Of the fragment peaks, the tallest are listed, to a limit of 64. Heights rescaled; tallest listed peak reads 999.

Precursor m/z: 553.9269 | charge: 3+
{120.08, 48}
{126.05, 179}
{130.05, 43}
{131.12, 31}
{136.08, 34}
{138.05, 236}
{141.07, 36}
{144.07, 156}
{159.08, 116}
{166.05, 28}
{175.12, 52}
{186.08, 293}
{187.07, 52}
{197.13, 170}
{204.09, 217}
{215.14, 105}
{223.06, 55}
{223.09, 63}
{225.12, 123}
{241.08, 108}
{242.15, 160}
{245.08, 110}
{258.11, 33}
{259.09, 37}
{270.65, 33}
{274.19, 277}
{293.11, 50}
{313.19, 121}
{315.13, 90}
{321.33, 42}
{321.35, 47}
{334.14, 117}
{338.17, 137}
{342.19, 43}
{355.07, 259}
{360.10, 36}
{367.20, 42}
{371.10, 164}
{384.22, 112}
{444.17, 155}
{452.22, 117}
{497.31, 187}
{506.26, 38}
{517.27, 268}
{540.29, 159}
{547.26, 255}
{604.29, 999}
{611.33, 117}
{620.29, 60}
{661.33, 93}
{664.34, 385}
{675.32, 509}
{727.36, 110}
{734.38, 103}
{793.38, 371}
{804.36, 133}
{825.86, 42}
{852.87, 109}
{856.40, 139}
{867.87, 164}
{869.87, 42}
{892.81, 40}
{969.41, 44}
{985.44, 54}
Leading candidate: LQAALDDEEAGGRPAM[+15.9949], very high, 98%
Modifications: oxidation on M16
Chemical formula: C67H110N20O27S
Error: +1.1 ppm
Backbone bonds with an ion: 11 of 15
From protein: Heterogeneous nuclear ribonucleoprotein U (HNRNPU, Q00839)
Neutral mass: 1658.759 Da
Residues the ladder does not order: L1-Q2, G12-R13, P14-A15
Marked peaks: y1 = 166.05 | b2-NH3 = 225.12 | b2 = 242.15 | EAG internal = 258.11 | b3 = 313.19 | EAGG internal = 315.13 | y3 = 334.14 | y7^2 = 338.17 | AGGR internal = 342.19 | DDE internal = 360.10 | b4-NH3 = 367.20 | b4 = 384.22 | b5 = 497.31 | y6-CH4SO = 540.29 | y5 = 547.26 | y6 = 604.29 | y7-CH4SO = 611.33 | y7 = 675.32 | b7 = 727.36 | y8 = 804.36 | b8 = 856.40 | b9 = 985.44

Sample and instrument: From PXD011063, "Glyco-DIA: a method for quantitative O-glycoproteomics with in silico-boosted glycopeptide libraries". The sample derives from Homo sapiens. Sample details: material: serum; depletion: top 12 abundant proteins depleted; extract: Jacalin lectin enrichment (T/Tn glycopeptides), high-pH fractionated. Protein digestion was performed with trypsin. Run on Orbitrap Fusion, fragmented with HCD.